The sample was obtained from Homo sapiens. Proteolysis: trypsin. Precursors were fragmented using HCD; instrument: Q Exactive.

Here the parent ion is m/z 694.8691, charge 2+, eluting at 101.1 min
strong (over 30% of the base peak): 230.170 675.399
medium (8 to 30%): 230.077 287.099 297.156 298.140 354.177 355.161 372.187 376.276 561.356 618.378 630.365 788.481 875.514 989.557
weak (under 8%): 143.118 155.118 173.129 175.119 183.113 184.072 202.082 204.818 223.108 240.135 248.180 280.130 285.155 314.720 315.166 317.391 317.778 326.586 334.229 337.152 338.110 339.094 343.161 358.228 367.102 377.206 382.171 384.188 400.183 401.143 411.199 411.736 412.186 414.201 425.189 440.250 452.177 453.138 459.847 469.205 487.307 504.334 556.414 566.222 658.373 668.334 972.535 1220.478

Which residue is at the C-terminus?
Lysine (K).

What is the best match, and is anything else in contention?
GGDGINSIGGGQK[TMT6plex], 99%

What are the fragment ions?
[(202.08, "a3"), (230.08, "b3"), (230.17, "whole tag"), (285.16, "int. GIN"), (287.10, "b4"), (297.16, "int. INS-H2O"), (315.17, "int. INS"), (343.16, "int. GDGI"), (372.19, "a5"), (376.28, "y1"), (382.17, "b5-H2O"), (400.18, "b5"), (487.31, "y2-NH3"), (504.33, "y2"), (561.36, "y3"), (618.38, "y4"), (658.37, "y5-NH3"), (675.40, "y5"), (788.48, "y6"), (875.51, "y7"), (972.54, "y8-NH3"), (989.56, "y8")]

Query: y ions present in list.
y1, y2, y3, y4, y5, y6, y7 and y8.

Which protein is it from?
Procollagen-lysine,2-oxoglutarate 5-dioxygenase 2 (PLOD2, O00469), residues 77 to 89.